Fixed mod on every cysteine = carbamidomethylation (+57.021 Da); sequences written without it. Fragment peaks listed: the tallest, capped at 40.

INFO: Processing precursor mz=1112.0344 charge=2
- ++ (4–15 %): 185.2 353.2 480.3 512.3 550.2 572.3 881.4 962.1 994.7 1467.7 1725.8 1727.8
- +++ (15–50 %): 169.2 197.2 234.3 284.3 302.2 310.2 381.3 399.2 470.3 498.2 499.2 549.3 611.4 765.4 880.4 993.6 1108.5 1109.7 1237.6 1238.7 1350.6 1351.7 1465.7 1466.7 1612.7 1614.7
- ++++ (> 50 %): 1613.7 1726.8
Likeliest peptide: VDSPVIFDLEDLDSETDVSK
Posterior probability: 99%
Calculated mass: 2222.0478 Da; Error: +2.9 ppm; Explained intensity: 47%; Protein: C-myc promoter-binding protein (DENND4A, Q7Z401); Species: Homo sapiens; Precursor neutral mass: 2222.054 Da
Assigned peaks: b2-H2O (197.2) | y2 (234.3) | b3-H2O (284.3) | b3 (302.2) | b4 (399.2) | a5 (470.3) | b5-H2O (480.3) | b5 (498.2) | y5 (549.3) | b6 (611.4) | y7 (765.4) | y8 (880.4) | y8 iso1 (881.4) | y9 (993.6) | y10 (1108.5) | y11 (1237.6) | y12 (1350.6) | y13 (1465.7) | y14 (1612.7) | y15 (1725.8)

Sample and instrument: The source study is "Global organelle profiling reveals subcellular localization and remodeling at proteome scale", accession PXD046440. Organisms in this study: Homo sapiens and Human coronavirus OC43. The study maps the subcellular location of human proteins by immuno-capture of organelles and subcellular structures from HEK293 cells carrying CRISPR-introduced endogenous tags, followed by mass spectrometry. It also profiles how protein localization changes after infection with coronavirus OC43. A centrifugation-based nuclear/organelle/cytosol fractionation complements the immunoprecipitations. Sample details: strain: HEK293; material: cells. The sample was digested using trypsin. The instrument was Orbitrap Fusion Lumos, and the fragmentation method was HCD. Expect fragment mass errors of up to 0.5 m/z.